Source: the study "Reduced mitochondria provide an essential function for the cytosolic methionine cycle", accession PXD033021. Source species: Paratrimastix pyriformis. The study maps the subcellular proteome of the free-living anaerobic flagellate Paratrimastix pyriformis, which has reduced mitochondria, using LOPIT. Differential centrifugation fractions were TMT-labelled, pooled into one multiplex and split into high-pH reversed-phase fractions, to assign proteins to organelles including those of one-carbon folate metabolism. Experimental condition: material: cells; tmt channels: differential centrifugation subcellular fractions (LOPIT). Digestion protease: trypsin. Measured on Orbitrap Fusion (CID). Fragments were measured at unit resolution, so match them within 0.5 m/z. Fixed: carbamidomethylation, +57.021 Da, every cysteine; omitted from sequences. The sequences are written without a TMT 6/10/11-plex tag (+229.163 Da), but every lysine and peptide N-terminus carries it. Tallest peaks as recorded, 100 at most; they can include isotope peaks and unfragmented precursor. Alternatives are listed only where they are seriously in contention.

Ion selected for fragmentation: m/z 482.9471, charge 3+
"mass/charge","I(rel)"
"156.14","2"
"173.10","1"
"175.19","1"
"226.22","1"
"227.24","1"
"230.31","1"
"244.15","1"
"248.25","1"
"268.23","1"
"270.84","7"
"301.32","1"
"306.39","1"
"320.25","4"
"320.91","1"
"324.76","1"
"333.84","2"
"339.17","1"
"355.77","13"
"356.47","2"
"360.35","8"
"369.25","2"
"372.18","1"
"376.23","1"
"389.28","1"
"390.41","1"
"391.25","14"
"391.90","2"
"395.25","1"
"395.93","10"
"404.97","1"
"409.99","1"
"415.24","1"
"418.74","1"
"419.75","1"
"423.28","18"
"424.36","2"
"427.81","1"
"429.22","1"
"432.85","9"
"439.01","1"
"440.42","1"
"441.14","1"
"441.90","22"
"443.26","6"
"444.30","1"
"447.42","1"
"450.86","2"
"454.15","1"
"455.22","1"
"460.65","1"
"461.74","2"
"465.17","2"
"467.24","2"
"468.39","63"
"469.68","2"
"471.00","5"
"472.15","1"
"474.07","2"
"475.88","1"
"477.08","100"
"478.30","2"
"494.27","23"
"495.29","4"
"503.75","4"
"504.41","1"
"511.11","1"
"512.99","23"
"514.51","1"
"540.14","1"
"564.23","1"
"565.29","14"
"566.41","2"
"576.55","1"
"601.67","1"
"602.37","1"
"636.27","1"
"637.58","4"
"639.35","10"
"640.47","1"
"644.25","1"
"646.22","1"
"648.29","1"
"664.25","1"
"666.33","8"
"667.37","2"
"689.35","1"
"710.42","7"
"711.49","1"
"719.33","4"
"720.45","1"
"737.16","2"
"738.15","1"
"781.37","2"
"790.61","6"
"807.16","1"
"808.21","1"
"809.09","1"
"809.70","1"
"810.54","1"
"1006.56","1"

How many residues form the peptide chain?
14 residues in total.

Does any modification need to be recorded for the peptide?
Modifications to report: none.

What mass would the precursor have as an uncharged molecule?
Subtract 1.00728 from the m/z and multiply the result by 3: 1445.819 Da.

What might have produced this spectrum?
* AAAPVAATAAPVAH: 99%

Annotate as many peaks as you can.
- y1, 156.14
- y7^2, 333.84
- b6^2, 355.77
- y8-H2O^2, 360.35
- y8^2, 369.25
- b7^2, 391.25
- y9-H2O^2, 395.93
- y4, 423.28
- y4 isotope, 424.36
- b8-H2O^2, 432.85
- b8^2, 441.90
- b3, 443.26
- b3 isotope, 444.30
- b9-H2O^2, 468.39
- y5, 494.27
- y5 isotope, 495.29
- b10-H2O^2, 503.75
- b10^2, 512.99
- y6, 565.29
- y6 isotope, 566.41
- b13-H2O^2, 637.58
- b5, 639.35
- b5 isotope, 640.47
- y7, 666.33
- y7 isotope, 667.37
- b6, 710.42
- b6 isotope, 711.49
- y8-H2O, 719.33
- y8-H2O isotope, 720.45

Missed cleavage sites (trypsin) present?
Missed cleavages: none.

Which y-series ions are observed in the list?
y1, y4, y5, y6, y7 and y8.

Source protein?
Hyaluronan/mRNA-binding protein domain-containing protein (PAPYR_10430, A0ABQ8U5Z8), residues 295 to 308.